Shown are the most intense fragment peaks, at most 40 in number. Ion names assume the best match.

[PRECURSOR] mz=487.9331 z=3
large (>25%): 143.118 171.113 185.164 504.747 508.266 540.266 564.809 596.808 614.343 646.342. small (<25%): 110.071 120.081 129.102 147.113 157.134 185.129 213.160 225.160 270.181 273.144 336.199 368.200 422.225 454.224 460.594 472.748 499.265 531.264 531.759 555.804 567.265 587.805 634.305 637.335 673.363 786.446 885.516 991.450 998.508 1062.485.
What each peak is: 368.200 (y6++) | 454.224 (y8++) | 504.747 (y9++) | 540.266 (y10++) | 596.808 (y11++) | 646.342 (y12++) | 171.113 (b2) | 270.181 (b3) | 336.199 (y6-CH4SO++) | 422.225 (y8-CH4SO++) | 472.748 (y9-CH4SO++) | 508.266 (y10-CH4SO++) | 531.264 (y10-H2O++) | 564.809 (y11-CH4SO++) | 587.805 (y11-H2O++) | 614.343 (y12-CH4SO++) | 637.335 (y12-H2O++) | 143.118 (a2) | 157.134 (int. IA-CO) | 185.129 (int. IA) | 185.164 (int. IV-CO) | 213.160 (int. IV)
Proposed sequence: GIVIATGDRTVM(ox)GR
Probability correct: 90%
Precursor error: +0.4 ppm
Order not fixed by the main ion series: G1-I2, G7-D8, R9-R14

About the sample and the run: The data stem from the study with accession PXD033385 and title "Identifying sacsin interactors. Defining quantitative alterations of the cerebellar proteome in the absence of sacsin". The study's record names Homo sapiens and Mus musculus. The sample: strain: C57BL/6; material: cerebellum; genotype: Sacs knockout; extract: whole tissue lysate (8 M urea); method: Orbitrap Exploris 480. Protease for the digest: trypsin. Fragmented using HCD.